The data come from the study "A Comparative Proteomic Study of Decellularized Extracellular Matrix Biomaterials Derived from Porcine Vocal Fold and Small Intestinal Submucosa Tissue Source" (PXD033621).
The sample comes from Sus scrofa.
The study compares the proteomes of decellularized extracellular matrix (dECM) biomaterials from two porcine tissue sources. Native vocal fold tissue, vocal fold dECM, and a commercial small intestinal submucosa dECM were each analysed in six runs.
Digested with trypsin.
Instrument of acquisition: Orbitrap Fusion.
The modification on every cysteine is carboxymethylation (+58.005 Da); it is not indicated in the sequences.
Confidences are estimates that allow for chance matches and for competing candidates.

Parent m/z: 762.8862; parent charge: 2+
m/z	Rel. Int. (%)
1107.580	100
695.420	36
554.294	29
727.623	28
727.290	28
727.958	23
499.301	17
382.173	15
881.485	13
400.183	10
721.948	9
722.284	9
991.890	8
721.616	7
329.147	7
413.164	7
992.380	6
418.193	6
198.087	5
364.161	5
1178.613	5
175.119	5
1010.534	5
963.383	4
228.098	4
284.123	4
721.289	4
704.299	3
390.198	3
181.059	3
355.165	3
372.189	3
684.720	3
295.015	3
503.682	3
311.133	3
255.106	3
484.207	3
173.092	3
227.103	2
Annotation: 173.092 -> b2, 175.119 -> y1, 227.103 -> int. PE, 284.123 -> int. PEG, 329.147 -> b4-18, 390.198 -> a5, 400.183 -> b5-18, 413.164 -> int. PEGE, 418.193 -> b5, 499.301 -> y4, 554.294 -> y10(2+), 695.420 -> y6, 881.485 -> y8, 1010.534 -> y9, 1107.580 -> y10, 1178.613 -> y11
Potential peptides:
1) ATSSAPEGEPVPQVR - 0.99
Elemental formula: C64H105N19O24 | Theoretical neutral mass: 1523.7580 Da | Explained intensity: 58% | Backbone bonds with an ion: 8 of 14 | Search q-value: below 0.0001 | Order not fixed by the main ion series: A1-T2, G8-E9, P10-V11, P12-V14